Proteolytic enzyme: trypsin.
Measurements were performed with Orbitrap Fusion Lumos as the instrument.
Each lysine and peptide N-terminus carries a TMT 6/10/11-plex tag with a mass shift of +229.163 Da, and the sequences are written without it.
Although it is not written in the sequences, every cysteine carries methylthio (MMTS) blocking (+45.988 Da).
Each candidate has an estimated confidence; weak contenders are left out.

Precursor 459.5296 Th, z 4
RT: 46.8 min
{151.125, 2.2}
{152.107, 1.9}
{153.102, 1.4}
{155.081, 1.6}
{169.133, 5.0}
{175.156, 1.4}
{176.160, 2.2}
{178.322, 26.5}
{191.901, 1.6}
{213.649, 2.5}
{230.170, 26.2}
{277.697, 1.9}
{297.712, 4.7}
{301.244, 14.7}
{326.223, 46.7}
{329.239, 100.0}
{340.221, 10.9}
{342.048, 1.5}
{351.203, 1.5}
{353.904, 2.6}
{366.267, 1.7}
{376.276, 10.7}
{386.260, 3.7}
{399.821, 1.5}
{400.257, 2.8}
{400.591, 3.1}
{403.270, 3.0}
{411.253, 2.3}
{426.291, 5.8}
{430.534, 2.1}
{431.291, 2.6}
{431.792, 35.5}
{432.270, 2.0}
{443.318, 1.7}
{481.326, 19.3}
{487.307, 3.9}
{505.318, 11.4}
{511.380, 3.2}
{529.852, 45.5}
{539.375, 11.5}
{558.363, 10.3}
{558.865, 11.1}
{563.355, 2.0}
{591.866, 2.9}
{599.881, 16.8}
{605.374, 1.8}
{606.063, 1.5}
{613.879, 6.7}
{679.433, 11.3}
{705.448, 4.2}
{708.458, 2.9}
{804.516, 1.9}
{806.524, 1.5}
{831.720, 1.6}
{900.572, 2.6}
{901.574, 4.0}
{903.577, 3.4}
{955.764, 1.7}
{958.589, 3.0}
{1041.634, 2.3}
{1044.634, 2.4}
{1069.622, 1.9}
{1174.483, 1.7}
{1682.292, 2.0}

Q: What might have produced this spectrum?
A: {"VPLT[Phospho]GPVKEK": "99%"}

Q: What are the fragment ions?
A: {"b_1": 329.239, "y_5^2+": 529.852, "y_3^2+": 431.792, "whole tag": 230.170, "y_4^2+": 481.326, "y_7-H3PO4^2+": 599.881, "a_1": 301.244, "b_3": 539.375, "y_2": 505.318, "b_5-H3PO4": 679.433, "y_6^2+ isotope": 558.865, "y_1": 376.276, "y_6^2+": 558.363, "b_2": 426.291, "y_2-H2O": 487.307, "a_3": 511.380, "internal GP": 155.081}

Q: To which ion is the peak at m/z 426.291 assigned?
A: The m/z 426.291 peak is b_2, meaning the first 2 residues (VP), charge 1+.

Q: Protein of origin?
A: Sarcoplasmic/endoplasmic reticulum calcium ATPase 1 (Atp2a1, Q8R429), residues 535 to 544.

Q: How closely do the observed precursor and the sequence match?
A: From the calculated m/z, 459.5307, an error of -2.4 ppm follows.

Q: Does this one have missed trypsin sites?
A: 1 left uncut: after K8.